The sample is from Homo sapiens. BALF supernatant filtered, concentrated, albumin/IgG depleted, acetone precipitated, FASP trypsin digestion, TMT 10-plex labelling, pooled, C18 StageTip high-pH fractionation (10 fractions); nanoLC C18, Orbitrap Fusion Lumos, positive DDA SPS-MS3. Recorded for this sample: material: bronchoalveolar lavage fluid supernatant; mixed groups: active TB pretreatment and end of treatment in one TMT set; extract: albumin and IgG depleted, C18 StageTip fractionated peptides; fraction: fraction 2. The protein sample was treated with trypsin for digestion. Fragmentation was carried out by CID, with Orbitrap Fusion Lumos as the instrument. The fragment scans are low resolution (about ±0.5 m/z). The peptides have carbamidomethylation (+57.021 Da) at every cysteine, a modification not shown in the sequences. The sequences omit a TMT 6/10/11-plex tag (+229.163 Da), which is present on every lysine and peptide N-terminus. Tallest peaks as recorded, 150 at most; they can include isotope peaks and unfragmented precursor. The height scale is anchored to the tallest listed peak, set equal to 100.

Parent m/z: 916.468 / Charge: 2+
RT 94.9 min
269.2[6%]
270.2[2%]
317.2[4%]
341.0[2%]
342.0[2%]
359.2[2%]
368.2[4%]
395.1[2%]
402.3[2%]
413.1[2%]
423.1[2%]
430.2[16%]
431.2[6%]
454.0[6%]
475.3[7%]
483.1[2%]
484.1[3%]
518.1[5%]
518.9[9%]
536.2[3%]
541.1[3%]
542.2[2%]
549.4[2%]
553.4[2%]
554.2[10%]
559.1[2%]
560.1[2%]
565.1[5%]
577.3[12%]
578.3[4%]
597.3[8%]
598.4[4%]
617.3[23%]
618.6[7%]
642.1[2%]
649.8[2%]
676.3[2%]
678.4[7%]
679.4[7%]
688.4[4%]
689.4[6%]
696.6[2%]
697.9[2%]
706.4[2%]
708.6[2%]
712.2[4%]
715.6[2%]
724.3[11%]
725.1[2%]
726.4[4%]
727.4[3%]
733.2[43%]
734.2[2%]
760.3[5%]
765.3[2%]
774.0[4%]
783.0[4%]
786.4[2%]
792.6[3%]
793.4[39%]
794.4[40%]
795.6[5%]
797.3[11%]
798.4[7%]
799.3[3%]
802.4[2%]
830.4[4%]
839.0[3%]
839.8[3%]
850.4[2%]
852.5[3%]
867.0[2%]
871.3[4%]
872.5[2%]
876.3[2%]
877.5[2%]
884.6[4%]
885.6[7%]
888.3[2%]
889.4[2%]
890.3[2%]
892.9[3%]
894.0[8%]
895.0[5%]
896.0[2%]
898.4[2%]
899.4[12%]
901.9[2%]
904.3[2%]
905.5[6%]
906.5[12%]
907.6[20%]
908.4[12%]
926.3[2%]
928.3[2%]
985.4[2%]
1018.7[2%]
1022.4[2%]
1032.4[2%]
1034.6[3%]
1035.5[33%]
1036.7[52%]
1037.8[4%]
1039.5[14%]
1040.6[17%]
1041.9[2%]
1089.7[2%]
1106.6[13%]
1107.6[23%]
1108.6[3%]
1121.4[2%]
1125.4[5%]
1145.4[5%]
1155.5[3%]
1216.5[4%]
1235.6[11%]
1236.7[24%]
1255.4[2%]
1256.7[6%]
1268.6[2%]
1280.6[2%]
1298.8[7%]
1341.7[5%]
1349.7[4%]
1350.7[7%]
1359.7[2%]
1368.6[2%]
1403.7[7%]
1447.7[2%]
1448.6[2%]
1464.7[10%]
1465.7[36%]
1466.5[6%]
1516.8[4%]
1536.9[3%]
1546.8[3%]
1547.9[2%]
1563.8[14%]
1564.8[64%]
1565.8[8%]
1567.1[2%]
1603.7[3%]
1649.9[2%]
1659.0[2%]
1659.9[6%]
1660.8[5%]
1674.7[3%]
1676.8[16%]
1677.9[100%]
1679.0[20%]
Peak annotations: 269.2: y2 | 317.2: b1 | 368.2: y3 | 430.2: b2 | 431.2: b2 isotope | 577.3: b3 | 578.3: b3 isotope | 597.3: y5 | 678.4: b4 | 726.4: y6 | 793.4: b5 | 797.3: y7 | 798.4: y7 isotope | 906.5: b6 | 907.6: parent-H2O^2+ | 1035.5: b7 | 1039.5: y9 | 1106.6: b8 | 1235.6: b9 | 1349.7: b10 | 1447.7: b11-NH3 | 1448.6: b11-NH3 isotope | 1464.7: b11 | 1546.8: b12-NH3 | 1547.9: b12-NH3 isotope | 1563.8: b12 | 1659.9: b13-NH3 | 1660.8: b13-NH3 isotope | 1676.8: b13
Suggested sequence: SLFTDLEAENDVLH
Assignment confidence: very high
Modifications: only the fixed ones | Formula: C78[13C]4H127N18[15N]O28 | Monoisotopic mass: 1830.9202 Da | Backbone bonds with an ion: 13 of 13 | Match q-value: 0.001 | Taxon: Homo sapiens